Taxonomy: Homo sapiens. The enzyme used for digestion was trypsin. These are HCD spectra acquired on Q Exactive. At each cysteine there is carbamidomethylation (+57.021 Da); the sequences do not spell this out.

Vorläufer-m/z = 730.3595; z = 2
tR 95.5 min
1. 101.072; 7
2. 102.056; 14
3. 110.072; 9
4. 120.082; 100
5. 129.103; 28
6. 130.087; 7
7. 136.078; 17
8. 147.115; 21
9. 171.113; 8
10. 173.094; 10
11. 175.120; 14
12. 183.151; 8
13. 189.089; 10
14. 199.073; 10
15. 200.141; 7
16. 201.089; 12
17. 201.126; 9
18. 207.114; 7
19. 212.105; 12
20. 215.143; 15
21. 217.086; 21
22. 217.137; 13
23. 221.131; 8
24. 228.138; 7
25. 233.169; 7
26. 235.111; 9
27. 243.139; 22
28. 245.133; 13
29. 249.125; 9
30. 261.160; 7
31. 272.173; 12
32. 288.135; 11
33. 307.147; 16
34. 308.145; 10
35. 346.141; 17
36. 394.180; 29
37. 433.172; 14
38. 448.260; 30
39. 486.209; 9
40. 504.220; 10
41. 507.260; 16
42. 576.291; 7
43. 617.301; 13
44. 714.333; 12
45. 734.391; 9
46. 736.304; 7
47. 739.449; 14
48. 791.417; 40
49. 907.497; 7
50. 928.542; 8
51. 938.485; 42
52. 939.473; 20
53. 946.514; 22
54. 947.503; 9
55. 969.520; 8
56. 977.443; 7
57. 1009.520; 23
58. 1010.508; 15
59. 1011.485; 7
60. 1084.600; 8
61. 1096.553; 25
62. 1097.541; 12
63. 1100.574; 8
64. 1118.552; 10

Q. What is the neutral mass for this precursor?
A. In daltons, 1458.704, from (m/z − 1.00728) × 2.

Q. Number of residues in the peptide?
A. The peptide has 13 residues.

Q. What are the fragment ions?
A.
  147.115 y1
  307.147 y2
  394.180 y3
  507.260 y4
  734.391 y6
  791.417 y7
  938.485 y8
  1009.520 y9
  1096.553 y10
  217.086 b2
  129.103 y1-H2O
  130.087 y1-NH3
  199.073 b2-H2O
  346.141 b3-H2O
  433.172 b4-H2O
  504.220 b5-H2O
  189.089 a2
  200.141 NI-CO internal
  201.126 LS internal
  207.114 FS-CO internal
  221.131 TF-CO internal
  228.138 NI internal
  235.111 FS internal
  249.125 TF internal
  120.082 imm F

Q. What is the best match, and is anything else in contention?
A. {"DTFSAFGNILSCK": "very strong"}

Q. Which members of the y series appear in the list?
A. y1, y2, y3, y4, y6, y7, y8, y9 and y10.

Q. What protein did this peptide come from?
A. Polyadenylate-binding protein 1 (PABPC1, P11940), residues 117 to 129 (shared; other genes: 1).

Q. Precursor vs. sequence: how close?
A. The calculated m/z comes out at 730.3479, for an error of +15.8 ppm.